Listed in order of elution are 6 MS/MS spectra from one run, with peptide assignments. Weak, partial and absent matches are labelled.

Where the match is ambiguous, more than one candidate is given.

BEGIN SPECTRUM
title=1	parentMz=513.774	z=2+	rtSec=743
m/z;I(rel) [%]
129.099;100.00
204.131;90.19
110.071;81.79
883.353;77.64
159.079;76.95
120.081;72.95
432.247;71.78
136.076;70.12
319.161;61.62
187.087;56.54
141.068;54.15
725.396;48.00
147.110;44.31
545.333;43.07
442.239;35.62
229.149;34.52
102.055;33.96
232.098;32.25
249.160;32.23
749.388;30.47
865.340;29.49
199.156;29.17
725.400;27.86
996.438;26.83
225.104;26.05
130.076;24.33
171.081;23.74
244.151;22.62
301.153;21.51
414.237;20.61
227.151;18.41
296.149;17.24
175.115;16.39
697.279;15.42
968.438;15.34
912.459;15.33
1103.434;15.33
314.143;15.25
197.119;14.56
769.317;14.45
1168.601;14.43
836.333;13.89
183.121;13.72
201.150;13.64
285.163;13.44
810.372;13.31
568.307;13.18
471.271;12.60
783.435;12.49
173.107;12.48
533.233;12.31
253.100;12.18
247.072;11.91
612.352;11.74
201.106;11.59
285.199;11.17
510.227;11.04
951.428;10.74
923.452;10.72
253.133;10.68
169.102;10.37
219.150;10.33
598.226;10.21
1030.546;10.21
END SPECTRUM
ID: LYNQFVNK via the M+1 peak (40%) / another sequence or form (60%)
Peak annotations:
120.081  Imm-F
136.076  Imm-Y
249.160  a2
749.388  y6
912.459  y7

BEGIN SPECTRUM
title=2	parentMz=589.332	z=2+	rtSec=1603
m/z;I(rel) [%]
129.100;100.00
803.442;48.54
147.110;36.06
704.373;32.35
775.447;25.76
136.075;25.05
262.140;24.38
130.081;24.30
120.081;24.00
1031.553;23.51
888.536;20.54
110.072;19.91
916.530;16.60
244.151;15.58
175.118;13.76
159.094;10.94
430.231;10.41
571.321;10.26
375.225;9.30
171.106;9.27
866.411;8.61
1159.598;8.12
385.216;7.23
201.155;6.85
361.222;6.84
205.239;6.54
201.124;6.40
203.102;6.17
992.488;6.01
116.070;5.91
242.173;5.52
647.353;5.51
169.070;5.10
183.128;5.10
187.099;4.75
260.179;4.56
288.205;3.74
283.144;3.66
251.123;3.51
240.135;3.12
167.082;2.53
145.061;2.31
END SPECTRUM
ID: no peptide assigned

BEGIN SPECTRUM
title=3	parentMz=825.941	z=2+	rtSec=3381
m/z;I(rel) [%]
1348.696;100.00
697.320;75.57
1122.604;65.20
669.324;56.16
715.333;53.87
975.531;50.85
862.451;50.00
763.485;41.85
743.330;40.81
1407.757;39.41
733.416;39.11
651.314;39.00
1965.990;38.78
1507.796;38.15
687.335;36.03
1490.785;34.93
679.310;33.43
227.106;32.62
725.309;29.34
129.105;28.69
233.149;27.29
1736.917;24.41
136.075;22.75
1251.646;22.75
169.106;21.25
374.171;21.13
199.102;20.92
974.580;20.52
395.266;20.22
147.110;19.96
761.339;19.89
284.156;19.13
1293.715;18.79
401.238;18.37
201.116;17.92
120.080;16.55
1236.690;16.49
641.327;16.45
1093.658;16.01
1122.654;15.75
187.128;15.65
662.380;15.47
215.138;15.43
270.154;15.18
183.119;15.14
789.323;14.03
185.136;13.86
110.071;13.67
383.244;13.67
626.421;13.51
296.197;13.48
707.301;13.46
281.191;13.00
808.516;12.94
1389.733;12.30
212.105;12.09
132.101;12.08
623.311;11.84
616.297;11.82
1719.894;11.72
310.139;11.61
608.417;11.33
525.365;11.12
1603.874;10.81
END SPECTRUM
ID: ISTPEFLEASESLVK via the M+1 peak (99%)
Peak annotations:
1348.696  y12
1122.604  y10
975.531  y9
862.451  y8
733.416  y7
687.335  int PEFLEA
1251.646  y11
374.171  int PEF
147.110  y1
284.156  b3-H2O
120.080  Imm-F
662.380  y6
616.297  int PEFLE

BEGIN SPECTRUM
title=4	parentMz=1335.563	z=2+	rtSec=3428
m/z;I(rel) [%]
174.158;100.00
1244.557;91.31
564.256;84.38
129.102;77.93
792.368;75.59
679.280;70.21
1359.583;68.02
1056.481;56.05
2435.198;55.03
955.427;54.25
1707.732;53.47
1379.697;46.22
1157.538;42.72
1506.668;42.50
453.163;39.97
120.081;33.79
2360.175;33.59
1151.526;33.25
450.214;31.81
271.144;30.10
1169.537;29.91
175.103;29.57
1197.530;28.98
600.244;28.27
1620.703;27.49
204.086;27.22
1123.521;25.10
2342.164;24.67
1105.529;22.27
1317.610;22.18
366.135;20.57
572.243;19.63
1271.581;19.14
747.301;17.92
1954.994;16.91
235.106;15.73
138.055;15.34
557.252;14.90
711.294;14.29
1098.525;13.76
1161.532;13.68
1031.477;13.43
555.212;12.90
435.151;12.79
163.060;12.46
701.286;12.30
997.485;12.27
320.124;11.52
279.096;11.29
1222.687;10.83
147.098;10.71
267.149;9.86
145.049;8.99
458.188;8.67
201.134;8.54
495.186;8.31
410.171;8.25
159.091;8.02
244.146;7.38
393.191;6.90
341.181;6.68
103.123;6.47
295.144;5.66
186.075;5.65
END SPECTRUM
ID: SSYDFFSQSNFDSTTYLDNGMSR via the M+1 peak (99%)
Peak annotations:
1244.557  y11
564.256  y5
792.368  y7
679.280  y6
1359.583  y12
1056.481  y9
955.427  y8
1707.732  y15
1157.538  y10
1506.668  y13
453.163  b4
120.081  Imm-F
450.214  y4
1620.703  y14
747.301  b6
235.106  int FS
435.151  b4-H2O
320.124  b3-H2O
279.096  int YD
267.149  int FF-CO
410.171  int DFF
393.191  y3
295.144  int FF

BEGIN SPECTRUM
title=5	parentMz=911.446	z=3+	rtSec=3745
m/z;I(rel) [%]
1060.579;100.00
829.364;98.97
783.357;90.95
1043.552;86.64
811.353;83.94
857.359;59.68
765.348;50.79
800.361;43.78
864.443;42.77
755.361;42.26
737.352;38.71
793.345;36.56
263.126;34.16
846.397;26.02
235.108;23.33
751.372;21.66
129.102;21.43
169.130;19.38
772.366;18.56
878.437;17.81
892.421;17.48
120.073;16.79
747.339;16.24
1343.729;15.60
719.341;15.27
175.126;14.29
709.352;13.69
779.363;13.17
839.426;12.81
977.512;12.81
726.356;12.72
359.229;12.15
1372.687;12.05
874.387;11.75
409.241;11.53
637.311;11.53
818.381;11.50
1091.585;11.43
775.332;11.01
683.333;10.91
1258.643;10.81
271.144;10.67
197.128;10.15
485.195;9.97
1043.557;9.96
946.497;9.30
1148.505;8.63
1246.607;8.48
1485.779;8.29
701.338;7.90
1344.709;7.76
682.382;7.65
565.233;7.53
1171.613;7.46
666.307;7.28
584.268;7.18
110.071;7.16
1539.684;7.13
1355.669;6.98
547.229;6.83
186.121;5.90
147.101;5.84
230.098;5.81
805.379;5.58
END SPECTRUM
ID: DFSTNPNSADVVLNSQ[Ammonia-loss]PVLNYDALR (25%) / DFSTNPNSADVVLN[Ammonia-loss]SQPVLNYDALR (10%) / another sequence or form (65%)
The site of the modification is ambiguous.
Peak annotations for the leading candidate:
1060.579  y9
1043.552  y9-NH3
864.443  y7
235.108  a2
751.372  y6
1372.687  y12
1258.643  y11
946.497  y8-NH3
1148.505  b11
1485.779  y13
565.233  b5
1171.613  y10
584.268  int PNSADV
1355.669  y12-NH3

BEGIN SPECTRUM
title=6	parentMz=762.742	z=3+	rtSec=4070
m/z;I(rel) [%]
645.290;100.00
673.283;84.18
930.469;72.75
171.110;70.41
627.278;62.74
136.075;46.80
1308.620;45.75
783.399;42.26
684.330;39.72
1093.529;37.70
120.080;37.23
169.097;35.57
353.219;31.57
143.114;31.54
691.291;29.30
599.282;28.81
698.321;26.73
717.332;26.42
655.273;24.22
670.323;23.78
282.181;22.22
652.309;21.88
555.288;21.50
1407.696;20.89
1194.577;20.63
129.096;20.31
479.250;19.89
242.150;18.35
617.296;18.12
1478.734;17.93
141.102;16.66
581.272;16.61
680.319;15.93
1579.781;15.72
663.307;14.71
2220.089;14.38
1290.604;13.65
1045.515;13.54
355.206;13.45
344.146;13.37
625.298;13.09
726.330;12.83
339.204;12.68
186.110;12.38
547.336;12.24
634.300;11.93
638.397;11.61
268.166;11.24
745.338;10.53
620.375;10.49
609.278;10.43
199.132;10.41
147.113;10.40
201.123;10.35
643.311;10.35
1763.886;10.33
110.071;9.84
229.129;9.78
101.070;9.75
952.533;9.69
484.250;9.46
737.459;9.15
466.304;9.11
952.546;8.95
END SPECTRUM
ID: VAAPAIALTAVNTYFVEAEHAK (99%)
Peak annotations:
930.469  y8
171.110  b2
136.075  Imm-Y
1308.620  y11
783.399  y7
684.330  y6
1093.529  y9
120.080  Imm-F
353.219  int APAI
282.181  int PAI
555.288  y5
1407.696  y12
1194.577  y10
242.150  b3
1478.734  y13
1579.781  y14
1290.604  y11-H2O
355.206  y3
339.204  b4
147.113  y1
201.123  y2-NH3
1763.886  y16
110.071  Imm-H
484.250  y4
466.304  int PAIAL

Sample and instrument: Digestion: trypsin.